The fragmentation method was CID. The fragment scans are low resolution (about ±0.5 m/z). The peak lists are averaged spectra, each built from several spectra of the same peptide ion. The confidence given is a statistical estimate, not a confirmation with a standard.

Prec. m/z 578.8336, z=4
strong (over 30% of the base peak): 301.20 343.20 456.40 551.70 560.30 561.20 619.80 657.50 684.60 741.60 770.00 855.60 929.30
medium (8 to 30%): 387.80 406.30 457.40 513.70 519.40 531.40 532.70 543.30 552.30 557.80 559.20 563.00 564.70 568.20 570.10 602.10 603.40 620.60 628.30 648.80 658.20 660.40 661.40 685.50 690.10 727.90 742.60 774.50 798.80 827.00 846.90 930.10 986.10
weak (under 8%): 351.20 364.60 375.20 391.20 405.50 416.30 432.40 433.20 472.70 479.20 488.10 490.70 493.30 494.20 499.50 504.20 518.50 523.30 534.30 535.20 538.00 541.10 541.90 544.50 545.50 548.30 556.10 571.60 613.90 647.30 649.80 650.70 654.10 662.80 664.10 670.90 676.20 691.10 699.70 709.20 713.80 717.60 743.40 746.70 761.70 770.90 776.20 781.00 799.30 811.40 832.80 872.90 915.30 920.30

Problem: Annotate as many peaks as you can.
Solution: 343.20 (y3) | 456.40 (y4) | 603.40 (y5) | 660.40 (y6) | 774.50 (y8) | 387.80 (y8^2+) | 619.80 (y18^3+) | 741.60 (b13^2+) | 770.00 (b14^2+) | 798.80 (b15^2+) | 827.00 (b16^2+) | 929.30 (b18^2+) | 661.40 (y6 iso1)

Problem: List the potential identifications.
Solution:
1. ILETFRPDVIIAIGGGGFIPAR	confident

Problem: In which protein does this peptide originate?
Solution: Hypoxanthine-guanine phosphoribosyltransferase (hpt1, O13917), residues 24 to 45.

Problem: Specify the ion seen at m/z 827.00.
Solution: The peak at m/z 827.00 is b16^2+: the first 16 residues (ILETFRPDVIIAIGGG), charge 2+.